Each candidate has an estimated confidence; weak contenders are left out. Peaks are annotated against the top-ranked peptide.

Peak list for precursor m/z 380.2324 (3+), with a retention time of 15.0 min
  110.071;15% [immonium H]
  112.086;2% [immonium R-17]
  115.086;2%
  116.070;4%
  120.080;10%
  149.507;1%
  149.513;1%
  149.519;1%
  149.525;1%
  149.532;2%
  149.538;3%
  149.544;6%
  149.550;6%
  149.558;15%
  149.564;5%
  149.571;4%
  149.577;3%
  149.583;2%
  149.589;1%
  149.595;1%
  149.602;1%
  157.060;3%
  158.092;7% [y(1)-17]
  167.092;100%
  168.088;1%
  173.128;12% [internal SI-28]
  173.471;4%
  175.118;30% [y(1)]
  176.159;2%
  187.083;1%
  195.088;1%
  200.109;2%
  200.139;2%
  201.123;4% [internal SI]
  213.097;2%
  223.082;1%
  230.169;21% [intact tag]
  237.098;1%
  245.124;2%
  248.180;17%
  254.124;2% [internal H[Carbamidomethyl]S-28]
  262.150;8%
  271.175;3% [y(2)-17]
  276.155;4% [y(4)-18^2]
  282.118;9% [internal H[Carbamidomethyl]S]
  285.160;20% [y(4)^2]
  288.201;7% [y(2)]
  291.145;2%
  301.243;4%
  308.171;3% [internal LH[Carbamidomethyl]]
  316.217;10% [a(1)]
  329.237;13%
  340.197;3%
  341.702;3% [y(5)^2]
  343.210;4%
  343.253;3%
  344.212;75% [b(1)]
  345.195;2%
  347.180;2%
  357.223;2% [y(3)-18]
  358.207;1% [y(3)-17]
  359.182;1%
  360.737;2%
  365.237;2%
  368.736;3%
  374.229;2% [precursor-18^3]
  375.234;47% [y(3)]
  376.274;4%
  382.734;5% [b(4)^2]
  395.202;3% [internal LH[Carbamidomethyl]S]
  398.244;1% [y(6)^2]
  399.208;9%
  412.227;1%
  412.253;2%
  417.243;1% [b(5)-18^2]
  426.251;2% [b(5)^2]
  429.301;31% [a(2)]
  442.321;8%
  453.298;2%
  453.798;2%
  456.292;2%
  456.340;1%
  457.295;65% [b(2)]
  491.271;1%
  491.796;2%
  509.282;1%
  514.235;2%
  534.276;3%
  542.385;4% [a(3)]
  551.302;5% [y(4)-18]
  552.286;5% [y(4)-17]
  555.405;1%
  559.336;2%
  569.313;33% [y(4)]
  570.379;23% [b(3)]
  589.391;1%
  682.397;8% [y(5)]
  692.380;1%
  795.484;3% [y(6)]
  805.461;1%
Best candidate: [TMT6plex]-NLLH[Carbamidomethyl]SIR
Assignment confidence: 90%
Lower-ranked matches: none in contention
Intensity explained: 61%
Backbone bonds with an ion: 6 of 6
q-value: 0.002
From protein: fumarate hydratase (CTHT_0012530, G0S168)
Protein positions: 445-451
Organism: Chaetomium thermophilum

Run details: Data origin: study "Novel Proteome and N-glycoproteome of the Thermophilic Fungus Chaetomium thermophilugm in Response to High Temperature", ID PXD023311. Biological source: Thermochaetoides thermophila. Sample details: strain: CGMCC 3.17990; material: mycelium; medium: CCM medium; time: 3 days growth; temperature: 30, 50 and 55 °C mixed in one TMT set; fraction: 14. Protein digestion was performed with trypsin. Recorded with HCD fragmentation (instrument: Q Exactive Plus).